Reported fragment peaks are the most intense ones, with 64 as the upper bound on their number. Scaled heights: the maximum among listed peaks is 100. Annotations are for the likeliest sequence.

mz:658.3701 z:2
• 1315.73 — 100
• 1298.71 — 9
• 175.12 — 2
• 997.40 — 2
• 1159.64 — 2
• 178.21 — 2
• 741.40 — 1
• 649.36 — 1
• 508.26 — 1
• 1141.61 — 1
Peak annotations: 175.12 = y1 +R | 1159.64 = y10 | 741.40 = b6 | 1141.61 = b10 | 649.36 = precursor-H2O^2 | 1315.73 = precursor
Proposed sequence: RQVVEEVSTLR
Match confidence: probable, 90%
Competing matches: n/a
Monoisotopic mass: 1314.7256 Da
Mass error: +0.1 ppm
Intensity explained: 89%
Bonds covered: 3 of 10
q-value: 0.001
Precursor neutral mass: 1314.726 Da
Residues the ladder does not order: Q2-E6, V7-L10

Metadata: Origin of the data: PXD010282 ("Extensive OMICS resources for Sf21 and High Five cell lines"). The study's record names Spodoptera frugiperda and Trichoplusia ni. Sample conditions: strain: High Five; material: cells; extract: tryptic peptides, high pH reversed-phase prefractionated; method: MaxQuant Andromeda peak list, HCD FTMS. Peptides were generated by digestion with trypsin. Charge deconvolution was applied to those fragments whose charge was readable.